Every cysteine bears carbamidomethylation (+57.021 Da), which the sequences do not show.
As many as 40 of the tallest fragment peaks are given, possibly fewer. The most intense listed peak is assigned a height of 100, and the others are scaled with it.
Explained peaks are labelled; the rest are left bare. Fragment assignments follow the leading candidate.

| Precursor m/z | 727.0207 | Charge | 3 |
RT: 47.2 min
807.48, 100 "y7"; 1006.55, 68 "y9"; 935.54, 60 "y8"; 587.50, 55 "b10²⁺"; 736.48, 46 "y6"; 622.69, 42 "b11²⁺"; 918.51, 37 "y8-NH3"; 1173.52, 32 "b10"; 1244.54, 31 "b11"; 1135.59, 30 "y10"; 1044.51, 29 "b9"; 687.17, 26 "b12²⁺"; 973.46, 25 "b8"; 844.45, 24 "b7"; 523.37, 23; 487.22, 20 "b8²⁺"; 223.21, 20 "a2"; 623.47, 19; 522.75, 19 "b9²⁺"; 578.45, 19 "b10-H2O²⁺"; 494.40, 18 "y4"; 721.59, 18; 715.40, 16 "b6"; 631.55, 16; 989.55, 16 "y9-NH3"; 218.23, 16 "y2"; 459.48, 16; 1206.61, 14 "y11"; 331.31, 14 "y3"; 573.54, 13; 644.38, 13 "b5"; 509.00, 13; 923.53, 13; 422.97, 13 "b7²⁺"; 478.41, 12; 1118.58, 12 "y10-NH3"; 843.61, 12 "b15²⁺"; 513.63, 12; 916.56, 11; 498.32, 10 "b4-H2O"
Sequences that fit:
#1 SYKHQAEEAEAQANQYLAK	firm, 99%
Modifications: none; Formula: C94H143N27O33; Theoretical neutral mass: 2178.0342 Da; Share of listed intensity explained: 83%; Backbone bonds with an ion: 12 of 18; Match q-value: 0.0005; Precursor neutral mass: 2178.040 Da

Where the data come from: The sample comes from Pogona vitticeps. Protease: trypsin. The measurements were made on Orbitrap Fusion Lumos. Low-resolution MS/MS; allow 0.5 m/z on fragment masses.